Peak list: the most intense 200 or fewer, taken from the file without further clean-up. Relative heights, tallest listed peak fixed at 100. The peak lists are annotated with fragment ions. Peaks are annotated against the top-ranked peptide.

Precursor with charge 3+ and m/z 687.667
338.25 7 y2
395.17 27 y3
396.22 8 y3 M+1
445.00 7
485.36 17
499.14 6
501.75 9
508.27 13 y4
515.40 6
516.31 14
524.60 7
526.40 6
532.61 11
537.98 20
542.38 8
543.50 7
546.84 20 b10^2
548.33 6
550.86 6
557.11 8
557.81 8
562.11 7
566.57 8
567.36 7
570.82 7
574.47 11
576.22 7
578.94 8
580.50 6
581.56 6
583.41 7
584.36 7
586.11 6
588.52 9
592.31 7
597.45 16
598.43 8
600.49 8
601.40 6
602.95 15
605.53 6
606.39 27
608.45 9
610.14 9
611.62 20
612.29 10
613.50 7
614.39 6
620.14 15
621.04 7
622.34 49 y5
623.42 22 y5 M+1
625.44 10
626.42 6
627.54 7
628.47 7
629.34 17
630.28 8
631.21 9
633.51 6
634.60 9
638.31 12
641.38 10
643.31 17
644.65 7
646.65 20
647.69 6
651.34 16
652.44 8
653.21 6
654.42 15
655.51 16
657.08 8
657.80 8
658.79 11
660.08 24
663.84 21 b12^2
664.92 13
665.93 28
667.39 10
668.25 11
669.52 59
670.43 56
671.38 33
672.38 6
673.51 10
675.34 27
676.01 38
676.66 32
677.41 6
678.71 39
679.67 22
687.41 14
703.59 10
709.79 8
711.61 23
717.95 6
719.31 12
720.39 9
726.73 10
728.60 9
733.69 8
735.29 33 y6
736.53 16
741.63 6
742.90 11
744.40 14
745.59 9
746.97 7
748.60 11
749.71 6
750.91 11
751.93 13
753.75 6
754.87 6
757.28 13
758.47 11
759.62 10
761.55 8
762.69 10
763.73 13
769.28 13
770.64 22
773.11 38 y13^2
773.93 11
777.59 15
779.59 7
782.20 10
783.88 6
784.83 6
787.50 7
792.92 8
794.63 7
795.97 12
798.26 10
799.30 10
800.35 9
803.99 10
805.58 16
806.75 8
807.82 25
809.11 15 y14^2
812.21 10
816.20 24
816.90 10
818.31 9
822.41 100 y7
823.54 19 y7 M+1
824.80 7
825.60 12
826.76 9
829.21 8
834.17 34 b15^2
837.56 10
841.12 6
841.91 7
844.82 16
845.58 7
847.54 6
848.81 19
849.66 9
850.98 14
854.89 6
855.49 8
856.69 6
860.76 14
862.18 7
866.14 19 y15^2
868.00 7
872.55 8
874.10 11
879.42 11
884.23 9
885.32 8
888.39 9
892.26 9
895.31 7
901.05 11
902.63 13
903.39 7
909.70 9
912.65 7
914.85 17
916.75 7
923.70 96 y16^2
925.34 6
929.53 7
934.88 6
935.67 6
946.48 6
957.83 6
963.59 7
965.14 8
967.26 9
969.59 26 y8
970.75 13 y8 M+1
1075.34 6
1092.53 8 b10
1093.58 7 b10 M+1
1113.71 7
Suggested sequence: SQDNANKGNYFSLNIGYR
ID confidence: very high
Modified residues: none; Chemical formula: C89H133N27O30; Cleavages seen: 11 of 17; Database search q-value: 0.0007; Protein: Putative lipoprotein (MHJ_0622, Q4A965); Position in protein: 624-641; Protein's organism: Mesomycoplasma hyopneumoniae; Stretches of unproven order: S1-Q2, N6-Y10, Y17-R18

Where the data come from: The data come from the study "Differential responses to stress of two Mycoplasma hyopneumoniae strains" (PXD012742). Species in the dataset: Mesomycoplasma hyopneumoniae J and Mesomycoplasma hyopneumoniae 7448. The study compares proteome responses to heat and oxidative stress between a pathogenic (7448) and a non-pathogenic (J) strain of Mycoplasma hyopneumoniae. Cultures of each strain were grown under control or stress conditions, with biological replicates each analysed twice by LC-MS/MS. Sample conditions: strain: 7448; treatment: control (no stress). Digestion of the proteins employed trypsin. The spectra come from LTQ Orbitrap Elite, and fragmentation was by CID. Fragment tolerance: 0.5 m/z.